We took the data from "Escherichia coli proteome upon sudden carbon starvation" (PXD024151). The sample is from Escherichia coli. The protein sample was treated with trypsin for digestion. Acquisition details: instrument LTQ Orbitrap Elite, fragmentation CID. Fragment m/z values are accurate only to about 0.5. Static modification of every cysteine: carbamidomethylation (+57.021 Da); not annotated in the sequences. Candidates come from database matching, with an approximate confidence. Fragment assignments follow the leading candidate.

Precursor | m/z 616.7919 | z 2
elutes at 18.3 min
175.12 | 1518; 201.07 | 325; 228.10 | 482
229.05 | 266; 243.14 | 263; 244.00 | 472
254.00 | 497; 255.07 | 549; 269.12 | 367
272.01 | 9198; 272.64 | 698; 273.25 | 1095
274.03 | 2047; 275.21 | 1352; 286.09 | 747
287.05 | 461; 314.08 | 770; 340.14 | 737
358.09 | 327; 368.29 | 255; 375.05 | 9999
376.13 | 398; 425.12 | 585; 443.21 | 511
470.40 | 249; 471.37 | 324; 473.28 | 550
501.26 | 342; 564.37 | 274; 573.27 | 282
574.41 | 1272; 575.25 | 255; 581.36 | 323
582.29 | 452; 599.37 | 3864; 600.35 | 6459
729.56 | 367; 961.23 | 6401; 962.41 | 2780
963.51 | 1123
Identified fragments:
175.12 → y1
272.01 → y2
501.26 → y4
961.23 → b8
255.07 → y2-NH3
599.37 → b5-H2O
600.35 → b5-NH3
962.41 → b8 iso1
Best match: IREMSDNDPR, fairly confident
Mods: none
Monoisotopic mass: 1231.5615 Da
Share of listed intensity explained: 53%
Backbone bonds with an ion: 3 of 9
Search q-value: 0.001
Source protein: Flagellar M-ring protein (fliF, P25798)
Position in protein: 528-537
Organism: Escherichia coli
Observed mass: 1231.569 Da
Residues the ladder does not order: I1-D6, N7-D8